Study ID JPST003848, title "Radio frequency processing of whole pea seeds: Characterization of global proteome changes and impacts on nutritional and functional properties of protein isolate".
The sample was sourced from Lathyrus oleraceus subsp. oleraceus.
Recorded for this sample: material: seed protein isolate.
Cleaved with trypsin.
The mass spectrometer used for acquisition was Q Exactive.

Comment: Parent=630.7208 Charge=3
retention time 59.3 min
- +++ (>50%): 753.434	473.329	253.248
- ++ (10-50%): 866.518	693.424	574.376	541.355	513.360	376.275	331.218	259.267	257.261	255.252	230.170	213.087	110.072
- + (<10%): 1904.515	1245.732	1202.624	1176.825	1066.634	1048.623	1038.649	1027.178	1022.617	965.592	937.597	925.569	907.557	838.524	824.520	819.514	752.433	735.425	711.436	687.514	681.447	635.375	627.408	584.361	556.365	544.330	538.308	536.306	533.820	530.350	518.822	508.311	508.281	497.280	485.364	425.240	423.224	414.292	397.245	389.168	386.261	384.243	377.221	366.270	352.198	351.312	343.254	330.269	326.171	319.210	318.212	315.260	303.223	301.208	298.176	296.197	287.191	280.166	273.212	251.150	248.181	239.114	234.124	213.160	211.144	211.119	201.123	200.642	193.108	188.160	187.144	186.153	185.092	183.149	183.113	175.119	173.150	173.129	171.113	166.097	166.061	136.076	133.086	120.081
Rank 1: [+229.1629]-TPLPDIVTIHTPK[+229.1629]
Confidence in the match: 0.99
Modifications: a TMT 6/10/11-plex tag on the N-terminus and a TMT 6/10/11-plex tag on K13
Monoisotopic mass: 1889.1392 Da
Mass error: +0.7 ppm
Intensity explained: 68%
Cleavages seen: 10 of 12
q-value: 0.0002
Marked peaks: 110.072 -> imm H; 173.129 -> internal-VT-28; 183.113 -> internal-VT-18; 183.149 -> internal-PL-28; 185.092 -> internal-PD-28; 201.123 -> internal-VT; 211.119 -> internal-HT-28; 211.144 -> internal-PL; 213.087 -> internal-PD; 213.160 -> internal-IV; 230.170 -> tag ion; 239.114 -> internal-HT; 251.150 -> internal-IH; 303.223 -> a1; 326.171 -> internal-LPD; 331.218 -> b1; 352.198 -> internal-TIH; 376.275 -> y1; 423.224 -> internal-PLPD; 425.240 -> internal-PDIV; 473.329 -> y2; 513.360 -> a3; 536.306 -> internal-PLPDI; 541.355 -> b3; 556.365 -> y3-18; 574.376 -> y3; 635.375 -> internal-PLPDIV; 693.424 -> y4-18; 711.436 -> y4; 735.425 -> b5-18; 753.434 -> b5; 824.520 -> y5; 838.524 -> a6; 866.518 -> b6; 907.557 -> y6-18; 925.569 -> y6; 937.597 -> a7; 965.592 -> b7; 1048.623 -> b8-18; 1066.634 -> b8